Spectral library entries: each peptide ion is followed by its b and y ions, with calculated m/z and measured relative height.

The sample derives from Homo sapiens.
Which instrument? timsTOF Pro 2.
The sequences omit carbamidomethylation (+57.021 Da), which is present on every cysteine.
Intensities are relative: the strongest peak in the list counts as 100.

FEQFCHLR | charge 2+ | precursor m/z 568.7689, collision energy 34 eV
288.20	92	y2+
405.18	63	b3+
425.26	62	y3+
552.25	43	b4+
585.29	53	y4+
732.36	100	y5+
860.42	76	y6+
989.46	45	y7+

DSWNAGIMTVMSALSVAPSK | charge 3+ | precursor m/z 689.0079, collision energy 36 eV
331.20	65	y3+
430.25	72	y9++
574.23	67	b5+
588.34	97	y6+
701.42	68	y7+
744.33	73	b7+
772.46	72	y8+
859.49	60	y9+
875.37	69	b8+
990.53	100	y10+
1075.49	61	b10+
1293.56	48	b12+

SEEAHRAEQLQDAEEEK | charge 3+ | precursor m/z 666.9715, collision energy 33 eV
355.66	88	b6++
455.70	58	b8++
519.73	42	b9++
605.28	62	y5+
640.30	51	b11++
697.82	64	b12++
720.30	29	y6+
723.35	70	y12++
733.34	40	b13++
797.86	13	b14++
848.36	25	y7+
862.38	60	b15++
891.92	66	y15++
926.90	100	b16++
961.45	39	y8+
1038.46	7	b9+
1089.51	82	y9+

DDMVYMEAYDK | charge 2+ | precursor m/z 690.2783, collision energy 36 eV
231.06	100	b2+
362.10	50	b3+
425.20	46	y3+
461.17	50	b4+
625.28	47	y5+
756.32	39	y6+
919.39	100	y7+
1018.46	43	y8+
1149.50	14	y9+

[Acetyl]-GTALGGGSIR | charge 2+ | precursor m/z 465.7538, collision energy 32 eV
375.24	97	y3+
489.28	100	y5+
546.30	37	y6+
659.38	53	y7+
831.47	27	y9+

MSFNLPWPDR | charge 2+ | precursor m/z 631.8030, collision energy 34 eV
366.15	69	b3+
387.20	81	y3+
480.19	52	b4+
573.28	49	y4+
593.28	14	b5+
670.33	100	y5+
690.33	9	b6+
783.41	50	y6+
897.46	20	y7+
1044.53	29	y8+
1131.56	51	y9+

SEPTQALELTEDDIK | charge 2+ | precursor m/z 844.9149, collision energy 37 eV
415.18	65	b4+
490.25	38	y4+
543.24	81	b5+
614.28	55	b6+
619.29	52	y5+
720.34	58	y6+
727.36	8	b7+
833.43	62	y7+
856.40	93	b8+
962.47	100	y8+
969.49	25	b9+
1075.55	49	y9+
1146.59	23	y10+
1274.65	10	y11+
1472.75	19	y13+

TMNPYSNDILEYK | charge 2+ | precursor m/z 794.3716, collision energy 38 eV
233.10	77	b2+
310.18	100	y2+
347.14	82	b3+
439.22	46	y3+
444.19	61	b4+
552.30	85	y4+
665.39	81	y5+
694.29	42	b6+
780.41	28	y6+
894.46	99	y7+
981.49	48	y8+
1036.44	52	b9+
1144.55	11	y9+
1241.60	54	y10+
1355.65	14	y11+

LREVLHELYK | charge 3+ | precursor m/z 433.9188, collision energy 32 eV
310.18	25	y2+
374.73	91	b6++
399.24	57	b3+
439.25	11	b7++
498.30	68	b4+
552.30	48	y4+
611.39	100	b5+
689.36	53	y5+
748.45	23	b6+
877.49	28	b7+

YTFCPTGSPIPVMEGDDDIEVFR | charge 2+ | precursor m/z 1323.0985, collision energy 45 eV
322.19	71	y2+
550.30	91	y4+
572.22	76	b4+
827.34	84	b7+
893.44	77	y7+
914.37	57	b8+
1011.42	56	b9+
1124.51	81	b10+
1194.53	44	y10+
1325.57	100	y11+